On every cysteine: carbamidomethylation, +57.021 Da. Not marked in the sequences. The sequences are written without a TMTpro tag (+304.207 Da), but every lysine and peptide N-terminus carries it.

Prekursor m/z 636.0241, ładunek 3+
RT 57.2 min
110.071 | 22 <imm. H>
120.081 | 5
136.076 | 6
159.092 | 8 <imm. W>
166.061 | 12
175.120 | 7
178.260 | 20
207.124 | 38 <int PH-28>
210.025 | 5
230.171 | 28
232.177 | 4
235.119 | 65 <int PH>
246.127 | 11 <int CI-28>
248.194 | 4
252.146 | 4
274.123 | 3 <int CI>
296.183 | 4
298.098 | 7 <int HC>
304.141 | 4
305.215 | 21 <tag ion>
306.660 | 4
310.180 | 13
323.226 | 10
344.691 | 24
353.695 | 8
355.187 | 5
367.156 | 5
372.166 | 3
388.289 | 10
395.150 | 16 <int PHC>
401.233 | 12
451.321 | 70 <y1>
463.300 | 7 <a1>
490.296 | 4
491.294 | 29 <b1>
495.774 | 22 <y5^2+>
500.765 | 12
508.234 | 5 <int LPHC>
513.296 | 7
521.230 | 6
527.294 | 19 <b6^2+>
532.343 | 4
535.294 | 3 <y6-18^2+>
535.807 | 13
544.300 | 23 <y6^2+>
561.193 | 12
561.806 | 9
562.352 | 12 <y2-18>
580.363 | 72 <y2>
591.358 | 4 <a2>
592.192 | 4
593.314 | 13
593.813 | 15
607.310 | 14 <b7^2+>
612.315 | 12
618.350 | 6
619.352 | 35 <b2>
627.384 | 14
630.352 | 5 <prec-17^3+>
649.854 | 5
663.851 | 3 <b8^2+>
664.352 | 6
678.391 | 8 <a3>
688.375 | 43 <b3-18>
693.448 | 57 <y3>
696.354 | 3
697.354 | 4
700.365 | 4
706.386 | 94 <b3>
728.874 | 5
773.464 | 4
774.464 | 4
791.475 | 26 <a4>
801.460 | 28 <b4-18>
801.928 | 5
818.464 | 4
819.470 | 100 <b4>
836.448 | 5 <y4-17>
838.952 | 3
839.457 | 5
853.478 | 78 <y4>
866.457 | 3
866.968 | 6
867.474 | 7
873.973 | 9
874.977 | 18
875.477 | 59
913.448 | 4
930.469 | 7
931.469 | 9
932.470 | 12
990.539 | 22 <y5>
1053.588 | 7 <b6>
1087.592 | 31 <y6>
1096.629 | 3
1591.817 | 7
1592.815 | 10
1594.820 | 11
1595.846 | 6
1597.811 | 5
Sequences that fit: {"WQSLPHCIEK": "almost certain"}
Modified residues: only the fixed ones
Chemical formula: C74[13C]14H138N18[15N]4O22S
Calculated monoisotopic mass: 1905.0428 Da
Explained intensity: 64%
Species: Mus musculus

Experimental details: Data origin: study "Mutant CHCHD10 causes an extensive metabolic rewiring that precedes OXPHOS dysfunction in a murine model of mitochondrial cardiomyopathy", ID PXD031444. The sample under study is from Mus musculus. Experimental condition: material: heart. The proteins had been digested by trypsin. Which instrument and fragmentation? Orbitrap Fusion Lumos and HCD.